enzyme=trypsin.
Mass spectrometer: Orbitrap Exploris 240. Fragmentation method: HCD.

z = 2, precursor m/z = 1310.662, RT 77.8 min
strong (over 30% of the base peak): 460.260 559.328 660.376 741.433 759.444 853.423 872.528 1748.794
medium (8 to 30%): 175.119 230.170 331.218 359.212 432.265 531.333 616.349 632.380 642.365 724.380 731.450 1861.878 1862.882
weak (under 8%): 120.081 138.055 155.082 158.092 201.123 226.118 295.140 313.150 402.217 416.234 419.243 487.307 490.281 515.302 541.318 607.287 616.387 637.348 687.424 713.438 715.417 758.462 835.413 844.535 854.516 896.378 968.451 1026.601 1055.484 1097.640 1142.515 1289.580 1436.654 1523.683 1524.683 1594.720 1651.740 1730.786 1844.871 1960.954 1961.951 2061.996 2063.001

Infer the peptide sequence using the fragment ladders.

The uncharged mass of the precursor at m/z 1310.662 (2+) is 2619.309 Da.

y series, C-terminal end first, starting from the mass of water plus a proton (19.018):
y1 175.119: +156.101 = R
y3 419.243: +244.124 = possibly F + P, or L/I + M (order not shown)
y4 490.281: +71.038 = A
y5 637.348: +147.067 = F
y6 724.380: +87.032 = S
y7 853.423: +129.043 = E
y8 968.451: +115.028 = D
y9 1055.484: +87.033 = S
y10 1142.515: +87.031 = S
y11 1289.580: +147.065 = F
y12 1436.654: +147.074 = F
y13 1523.683: +87.029 = S
y14 1594.720: +71.037 = A
y15 1651.740: +57.020 = G
y16 1748.794: +97.054 = P
y17 1861.878: +113.084 = L/I
y18 1960.954: +99.076 = V
y19 2061.996: +101.042 = T
From the last y ion to the intact peptide (MH+): 558.32 = a stretch that the mass alone does not identify

The b-ion series, read from the N-terminus, with a start of 1.007 (one proton):
b1 359.212: +358.205 = E with the terminal +229.16
b2 460.260: +101.048 = T
b3 559.328: +99.068 = V
b4 660.376: +101.048 = T
b5 759.444: +99.068 = V
b6 872.528: +113.084 = L/I
b8 1026.601: +154.073 = possibly G + P (order not shown)
b9 1097.640: +71.039 = A

That gives [TMT6plex]-ETVTVLPGASFFSSDESFA[244.124]R; these steps do not settle the rest. Any L could be I.

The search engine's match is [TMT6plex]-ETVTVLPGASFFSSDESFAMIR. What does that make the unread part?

244.124 Da is MI, whose residues add up to 244.125.
The whole peptide comes to 2619.309 Da, against 2619.309 measured.

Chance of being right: 99%
Assigned peaks:
b4	660.376
b5	759.444
y16	1748.794
b6	872.528
b3	559.328
b2	460.260
y7	853.423
b5-H2O	741.433
b4-H2O	642.365
b1	359.212
a5	731.450
cleaved tag	230.170
a3	531.333
y6	724.380
y1	175.119
y17 iso1	1862.882
a1	331.218
y17	1861.878
a2	432.265
a4	632.380
y10	1142.515
y15	1651.740
a6	844.535
y13 iso1	1524.683
b3-H2O	541.318
y11	1289.580
y16-H2O	1730.786
immonium F	120.081
y13	1523.683
y18 iso1	1961.951
y5	637.348
y19 iso1	2063.001
y9	1055.484
y12	1436.654
y4	490.281
PGAS internal	313.150
y7-H2O	835.413
y14	1594.720
y8	968.451
PGA internal	226.118
y3	419.243
y18	1960.954
y3-NH3	402.217
y19	2061.996
b6-H2O	854.516
TV internal	201.123
y1-NH3	158.092
PGASFF internal	607.287
PG internal	155.082
b8	1026.601
b9	1097.640